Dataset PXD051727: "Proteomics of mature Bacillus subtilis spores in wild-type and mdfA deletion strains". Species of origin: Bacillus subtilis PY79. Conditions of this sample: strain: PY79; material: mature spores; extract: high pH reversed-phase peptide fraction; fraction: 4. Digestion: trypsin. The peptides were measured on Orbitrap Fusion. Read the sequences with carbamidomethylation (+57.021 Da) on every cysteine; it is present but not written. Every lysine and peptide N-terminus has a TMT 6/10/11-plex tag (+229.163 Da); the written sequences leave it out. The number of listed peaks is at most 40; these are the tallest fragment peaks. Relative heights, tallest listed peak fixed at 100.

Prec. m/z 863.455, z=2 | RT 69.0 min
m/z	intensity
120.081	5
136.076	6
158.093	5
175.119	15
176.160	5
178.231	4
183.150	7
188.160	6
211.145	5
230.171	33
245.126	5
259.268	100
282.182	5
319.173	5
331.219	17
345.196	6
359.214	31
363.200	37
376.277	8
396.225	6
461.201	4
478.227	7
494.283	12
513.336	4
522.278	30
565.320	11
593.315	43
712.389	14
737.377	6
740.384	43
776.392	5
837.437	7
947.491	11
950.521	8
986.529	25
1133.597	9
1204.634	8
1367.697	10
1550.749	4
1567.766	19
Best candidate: EYAFPIANIN[+0.9840]TSR
Match probability: 0.99
Modifications: deamidation on N10; Cleavages seen: 9 of 12; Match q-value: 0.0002; Source protein: NADH dehydrogenase-like protein YumB (yumB, O05267); Protein positions: 123-135; Residues the ladder does not order: A7-I9, T11-S12
Assigned peaks:
593.315,b3
740.384,b4
363.200,y3
230.171,whole tag
359.214,b1
522.278,b2
986.529,y9
331.219,a1
175.119,y1
712.389,a4
494.283,a2
565.320,a3
1367.697,y12
1133.597,y10
1204.634,y11
950.521,b6
183.150,int. PI-CO
478.227,y4
837.437,b5
396.225,int. PIAN
136.076,imm Y
158.093,y1-NH3
776.392,y7
211.145,int. PI
120.081,imm F
245.126,y2-NH3
282.182,int. PIA
461.201,y4-NH3